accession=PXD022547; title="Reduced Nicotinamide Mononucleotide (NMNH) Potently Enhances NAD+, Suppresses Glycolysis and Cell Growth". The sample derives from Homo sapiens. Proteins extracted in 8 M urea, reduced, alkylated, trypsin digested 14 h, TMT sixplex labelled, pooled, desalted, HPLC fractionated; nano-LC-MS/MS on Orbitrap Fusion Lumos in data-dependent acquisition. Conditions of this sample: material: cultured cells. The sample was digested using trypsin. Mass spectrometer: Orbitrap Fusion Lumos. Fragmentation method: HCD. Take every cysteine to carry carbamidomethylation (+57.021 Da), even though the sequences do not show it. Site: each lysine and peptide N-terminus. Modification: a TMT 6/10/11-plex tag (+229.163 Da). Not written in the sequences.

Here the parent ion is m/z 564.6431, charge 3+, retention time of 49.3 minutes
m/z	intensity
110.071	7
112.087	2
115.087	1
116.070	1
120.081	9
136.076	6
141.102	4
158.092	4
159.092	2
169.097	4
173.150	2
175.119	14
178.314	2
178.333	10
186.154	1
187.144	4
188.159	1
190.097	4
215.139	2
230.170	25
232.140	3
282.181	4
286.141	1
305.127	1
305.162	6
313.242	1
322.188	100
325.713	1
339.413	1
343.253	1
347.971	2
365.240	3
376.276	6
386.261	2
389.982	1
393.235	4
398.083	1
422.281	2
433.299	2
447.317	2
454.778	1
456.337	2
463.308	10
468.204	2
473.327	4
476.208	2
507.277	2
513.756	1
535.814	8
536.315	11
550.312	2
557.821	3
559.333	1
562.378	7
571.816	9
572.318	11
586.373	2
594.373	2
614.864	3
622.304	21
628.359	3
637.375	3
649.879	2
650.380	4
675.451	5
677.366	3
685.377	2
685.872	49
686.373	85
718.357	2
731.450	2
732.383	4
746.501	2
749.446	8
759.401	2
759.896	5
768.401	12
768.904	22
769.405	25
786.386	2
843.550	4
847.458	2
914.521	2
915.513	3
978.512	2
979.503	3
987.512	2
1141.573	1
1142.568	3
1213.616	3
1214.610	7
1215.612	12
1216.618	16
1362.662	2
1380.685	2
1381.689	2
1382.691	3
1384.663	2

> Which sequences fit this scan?
YNDYKLDFR
Conf.: confident, 99%

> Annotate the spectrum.
mz,ion
112.087,imm R-NH3
120.081,imm F
136.076,imm Y
158.092,y1-NH3+
175.119,y1+
230.170,whole tag
305.162,y2-NH3+
322.188,y2+
365.240,a1+
393.235,b1+
507.277,b2+
535.814,y6++
571.816,b5++
572.318,b5++ isotope
586.373,int(KLD)
622.304,b3+
628.359,b6++
677.366,b7-NH3++
685.872,b7++
759.401,b8++

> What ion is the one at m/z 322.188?
The signal at m/z 322.188 corresponds to y2+, namely the last 2 residues (FR), charge 1+.

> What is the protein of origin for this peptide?
Serrate RNA effector molecule homolog (SRRT, Q9BXP5), residues 172 to 180.